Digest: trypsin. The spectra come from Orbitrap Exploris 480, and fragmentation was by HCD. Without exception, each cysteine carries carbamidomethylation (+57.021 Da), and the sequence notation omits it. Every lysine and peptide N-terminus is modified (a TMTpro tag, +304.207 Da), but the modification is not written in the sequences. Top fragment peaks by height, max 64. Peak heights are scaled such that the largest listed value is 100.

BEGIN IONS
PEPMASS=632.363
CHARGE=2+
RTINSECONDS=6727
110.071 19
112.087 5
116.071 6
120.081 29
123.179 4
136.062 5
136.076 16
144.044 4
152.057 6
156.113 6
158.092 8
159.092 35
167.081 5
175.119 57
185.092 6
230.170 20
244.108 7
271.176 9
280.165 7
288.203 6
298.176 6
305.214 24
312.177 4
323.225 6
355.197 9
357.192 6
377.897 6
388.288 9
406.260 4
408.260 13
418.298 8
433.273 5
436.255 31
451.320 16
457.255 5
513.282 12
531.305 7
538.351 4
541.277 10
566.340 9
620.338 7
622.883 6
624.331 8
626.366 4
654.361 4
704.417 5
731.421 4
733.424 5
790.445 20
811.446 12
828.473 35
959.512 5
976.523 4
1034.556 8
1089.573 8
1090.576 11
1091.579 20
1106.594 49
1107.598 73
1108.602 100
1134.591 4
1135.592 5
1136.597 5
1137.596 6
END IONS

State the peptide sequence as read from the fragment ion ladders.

The 2+ precursor ion, m/z 632.363, has neutral mass 1262.711 Da.

Here is the y series, read from the C-terminus and starting from water plus a proton (19.018):
y1 175.119: +156.101 = R
y2 288.203: +113.084 = L/I
y4 531.305: +243.102 = perhaps D + Q, or E + N, or G + W (order unknown)
y6 731.421: +200.116 = perhaps L/I + S, or T + V (order unknown)
y7 828.473: +97.052 = P
From the last y ion to the intact peptide (MH+): 435.25 = M with the terminal +304.21

b ladder from the N-terminus, baseline proton = 1.007:
b1 436.255: +435.248 = M with the terminal +304.21
b3 620.338: +184.083 = perhaps P + S (order unknown)
b4 733.424: +113.086 = L/I
b5 790.445: +57.021 = G
b6 976.523: +186.078 = W
Spacing between the final b ion and MH+ minus water: 269.19 = perhaps L/I + R (order unknown)

Given the precursor mass, the b ion at 620.338 and the y ion at 731.421 break bonds that are 87.03 apart: S

Result: MPSLGWLR, 1262.713 Da (calculated). The mass differences alone cannot distinguish L from I.

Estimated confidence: 0.99
Fragment ions: 112.087 -> imm(R-NH3), 158.092 -> y1-NH3, 159.092 -> imm(W), 175.119 -> y1, 271.176 -> y2-NH3, 280.165 -> int. PSL-H2O, 288.203 -> y2, 298.176 -> int. PSL, 305.214 -> intact tag, 355.197 -> int. PSLG, 357.192 -> int. LGW, 408.260 -> a1, 436.255 -> b1, 457.255 -> y3-NH3, 531.305 -> y4, 541.277 -> int. PSLGW, 620.338 -> b3, 654.361 -> int. PSLGWL, 731.421 -> y6, 733.424 -> b4, 790.445 -> b5, 811.446 -> y7-NH3, 828.473 -> y7, 976.523 -> b6